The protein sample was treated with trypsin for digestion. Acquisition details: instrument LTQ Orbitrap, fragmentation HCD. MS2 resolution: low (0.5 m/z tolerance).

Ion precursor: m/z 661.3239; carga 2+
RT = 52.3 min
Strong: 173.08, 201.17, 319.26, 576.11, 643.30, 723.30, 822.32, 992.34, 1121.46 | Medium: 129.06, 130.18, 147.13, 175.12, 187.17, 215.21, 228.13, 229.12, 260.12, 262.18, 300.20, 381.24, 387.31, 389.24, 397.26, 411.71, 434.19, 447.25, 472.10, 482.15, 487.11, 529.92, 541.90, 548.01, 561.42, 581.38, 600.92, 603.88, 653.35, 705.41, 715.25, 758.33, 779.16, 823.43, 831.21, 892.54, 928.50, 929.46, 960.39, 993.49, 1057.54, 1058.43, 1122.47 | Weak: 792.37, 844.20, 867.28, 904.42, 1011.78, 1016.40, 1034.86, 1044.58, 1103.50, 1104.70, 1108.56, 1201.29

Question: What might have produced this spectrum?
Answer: TVEGIVM[Oxidation]AADGSR (prob. 0.99)

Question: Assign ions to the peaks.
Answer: {"y1": 175.12, "y2": 262.18, "y3": 319.26, "y4": 434.19, "y6": 576.11, "y7": 723.30, "y8": 822.32, "y8(2+)": 411.71, "y10": 992.34, "y11": 1121.46, "y11(2+)": 561.42, "b2": 201.17, "b4": 387.31, "y11-H2O": 1103.50, "b5-H2O": 482.15, "b6-H2O": 581.38, "a2": 173.08, "y8 iso1": 823.43, "y10 iso1": 993.49, "y11-H2O iso1": 1104.70, "y11 iso1": 1122.47}

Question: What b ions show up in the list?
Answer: b2 and b4.

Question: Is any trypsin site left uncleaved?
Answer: There are none.

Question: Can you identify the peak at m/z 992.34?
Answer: For m/z 992.34, the assignment is y10: the last 10 residues (GIVMAADGSR), charge 1+.